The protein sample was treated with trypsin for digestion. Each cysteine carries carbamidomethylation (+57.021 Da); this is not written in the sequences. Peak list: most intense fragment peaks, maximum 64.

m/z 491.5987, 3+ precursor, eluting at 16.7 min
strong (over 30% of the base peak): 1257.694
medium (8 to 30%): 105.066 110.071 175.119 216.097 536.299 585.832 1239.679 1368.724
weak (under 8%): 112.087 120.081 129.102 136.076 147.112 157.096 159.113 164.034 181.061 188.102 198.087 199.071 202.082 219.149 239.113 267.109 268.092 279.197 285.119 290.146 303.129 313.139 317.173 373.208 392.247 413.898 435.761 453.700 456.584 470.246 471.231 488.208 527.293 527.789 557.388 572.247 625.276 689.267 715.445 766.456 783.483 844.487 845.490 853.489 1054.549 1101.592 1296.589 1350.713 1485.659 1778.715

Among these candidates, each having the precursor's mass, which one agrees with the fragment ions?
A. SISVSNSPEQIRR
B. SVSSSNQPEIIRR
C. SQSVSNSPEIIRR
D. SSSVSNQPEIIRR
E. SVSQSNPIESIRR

Option C: SQSVSNSPEIIRR. Totals of matched b and y ions: 1 for A, 5 for B, 11 for C, 5 for D and 3 for E.

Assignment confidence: 99%
Labelled peaks: 175.119 y_1, 557.388 y_4, 279.197 y_4(2+), 783.483 y_6, 392.247 y_6(2+), 435.761 y_7(2+), 536.299 y_9(2+), 585.832 y_10(2+), 1257.694 y_11, 216.097 b_2, 303.129 b_3, 766.456 y_6-NH3, 853.489 y_7-NH3, 527.293 y_9-H2O(2+), 527.789 y_9-NH3(2+), 1239.679 y_11-H2O, 1368.724 y_12-NH3, 198.087 b_2-H2O, 199.071 b_2-NH3, 285.119 b_3-H2O, 188.102 a_2, 202.082 int(SN), 112.087 immonium R-NH3